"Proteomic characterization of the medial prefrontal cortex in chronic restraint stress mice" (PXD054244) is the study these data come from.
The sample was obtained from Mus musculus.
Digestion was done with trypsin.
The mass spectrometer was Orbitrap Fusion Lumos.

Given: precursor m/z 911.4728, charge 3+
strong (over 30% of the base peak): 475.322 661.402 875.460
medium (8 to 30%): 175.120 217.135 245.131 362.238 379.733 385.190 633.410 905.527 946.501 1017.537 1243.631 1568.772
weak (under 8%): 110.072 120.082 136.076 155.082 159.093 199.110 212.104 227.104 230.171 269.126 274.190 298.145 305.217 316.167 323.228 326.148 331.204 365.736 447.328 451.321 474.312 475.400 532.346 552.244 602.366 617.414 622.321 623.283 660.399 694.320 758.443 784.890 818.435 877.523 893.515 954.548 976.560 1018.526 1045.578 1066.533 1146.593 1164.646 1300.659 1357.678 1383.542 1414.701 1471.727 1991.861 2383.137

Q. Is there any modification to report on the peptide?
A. Yes, modified as follows: a TMTpro tag on the N-terminus.

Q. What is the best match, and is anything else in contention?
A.
1. [TMTpro]-GLWPFASTPGGGGPEAAGSEQSLVR (high)

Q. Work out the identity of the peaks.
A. {"175.120": "y1", "274.190": "y2", "474.312": "y4", "602.366": "y5", "818.435": "y7", "875.460": "y8", "946.501": "y9", "1017.537": "y10", "1146.593": "y11", "1243.631": "y12", "622.321": "y12(2+)", "1300.659": "y13", "1357.678": "y14", "1414.701": "y15", "1471.727": "y16", "1568.772": "y17", "784.890": "y17(2+)", "362.238": "b1", "475.322": "b2", "661.402": "b3", "905.527": "b5", "976.560": "b6", "1164.646": "b8", "1045.578": "b7-H2O", "447.328": "a2", "633.410": "a3", "155.082": "int PG", "199.110": "int TP", "212.104": "int PGG", "217.135": "int PF-CO", "227.104": "int PE", "245.131": "int PF", "269.126": "int PGGG", "316.167": "int PFA", "326.148": "int PGGGG", "120.082": "imm(F)", "159.093": "imm(W)", "305.217": "whole tag"}